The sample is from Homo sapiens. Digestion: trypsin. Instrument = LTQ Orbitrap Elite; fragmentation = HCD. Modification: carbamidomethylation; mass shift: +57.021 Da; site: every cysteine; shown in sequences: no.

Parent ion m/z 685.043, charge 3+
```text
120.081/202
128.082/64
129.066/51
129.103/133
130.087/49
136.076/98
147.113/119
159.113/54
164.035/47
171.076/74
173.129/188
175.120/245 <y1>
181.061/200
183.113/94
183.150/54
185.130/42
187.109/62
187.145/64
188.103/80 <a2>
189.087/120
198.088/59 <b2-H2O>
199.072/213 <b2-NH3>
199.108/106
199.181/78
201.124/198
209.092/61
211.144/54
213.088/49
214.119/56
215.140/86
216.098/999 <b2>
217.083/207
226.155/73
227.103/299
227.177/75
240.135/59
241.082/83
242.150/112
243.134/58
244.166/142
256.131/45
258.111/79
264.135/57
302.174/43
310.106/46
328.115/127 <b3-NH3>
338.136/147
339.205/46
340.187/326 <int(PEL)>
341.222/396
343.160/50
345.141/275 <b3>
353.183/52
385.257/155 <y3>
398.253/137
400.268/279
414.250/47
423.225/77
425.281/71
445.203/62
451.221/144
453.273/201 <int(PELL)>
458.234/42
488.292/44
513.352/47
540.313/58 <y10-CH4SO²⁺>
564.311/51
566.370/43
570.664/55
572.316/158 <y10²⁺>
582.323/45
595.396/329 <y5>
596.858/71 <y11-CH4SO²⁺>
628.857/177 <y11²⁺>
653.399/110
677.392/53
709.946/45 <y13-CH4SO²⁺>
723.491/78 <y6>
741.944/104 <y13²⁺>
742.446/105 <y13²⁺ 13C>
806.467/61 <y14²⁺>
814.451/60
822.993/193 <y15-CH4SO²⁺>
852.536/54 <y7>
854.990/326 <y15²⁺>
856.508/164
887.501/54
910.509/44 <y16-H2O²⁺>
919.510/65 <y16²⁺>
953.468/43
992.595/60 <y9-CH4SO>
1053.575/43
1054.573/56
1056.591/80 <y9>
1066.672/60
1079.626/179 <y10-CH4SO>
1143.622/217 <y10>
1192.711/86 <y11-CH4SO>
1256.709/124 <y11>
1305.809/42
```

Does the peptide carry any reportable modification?
Yes, it carries oxidation on M11.

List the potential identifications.
SQEPELLISGM(ox)EKPLPLR, 0.99